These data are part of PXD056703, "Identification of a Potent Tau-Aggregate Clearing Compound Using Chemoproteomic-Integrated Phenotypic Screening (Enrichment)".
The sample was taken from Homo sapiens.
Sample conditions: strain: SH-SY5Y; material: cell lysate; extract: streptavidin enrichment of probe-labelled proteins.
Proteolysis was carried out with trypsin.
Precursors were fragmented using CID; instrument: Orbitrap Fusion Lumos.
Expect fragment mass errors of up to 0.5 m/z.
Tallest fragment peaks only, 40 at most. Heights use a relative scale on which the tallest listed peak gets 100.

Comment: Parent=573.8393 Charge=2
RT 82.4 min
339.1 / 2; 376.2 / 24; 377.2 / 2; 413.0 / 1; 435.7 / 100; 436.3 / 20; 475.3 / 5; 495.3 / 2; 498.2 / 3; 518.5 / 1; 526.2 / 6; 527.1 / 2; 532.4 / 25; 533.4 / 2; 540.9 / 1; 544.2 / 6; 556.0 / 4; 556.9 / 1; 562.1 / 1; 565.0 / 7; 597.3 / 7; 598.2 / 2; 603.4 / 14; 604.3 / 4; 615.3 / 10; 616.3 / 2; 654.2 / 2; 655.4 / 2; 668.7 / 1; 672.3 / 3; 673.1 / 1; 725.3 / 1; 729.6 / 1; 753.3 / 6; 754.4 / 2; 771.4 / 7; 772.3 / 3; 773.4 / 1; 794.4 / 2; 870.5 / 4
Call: EFPGLAGVK(tmt) [0.99]
Elemental formula: C51[13C]4H88N11[15N]O14
Monoisotopic mass: 1145.6647 Da
From protein: Thioredoxin domain-containing protein 5 (TXNDC5, Q8NBS9)
Residues: 367-375
Organism: Homo sapiens
Marked peaks: 376.2 [y1], 377.2 [y1 13C], 435.7 [y7(2+)], 475.3 [y2], 526.2 [b5-H2O], 527.1 [b5-H2O 13C], 532.4 [y3], 533.4 [y3 13C], 544.2 [b5], 565.0 [prec-H2O(2+)], 597.3 [b6-H2O], 598.2 [b6-H2O 13C], 603.4 [y4], 604.3 [y4 13C], 615.3 [b6], 616.3 [b6 13C], 672.3 [b7], 753.3 [b8-H2O], 754.4 [b8-H2O 13C], 771.4 [b8], 772.3 [b8 13C], 870.5 [y7]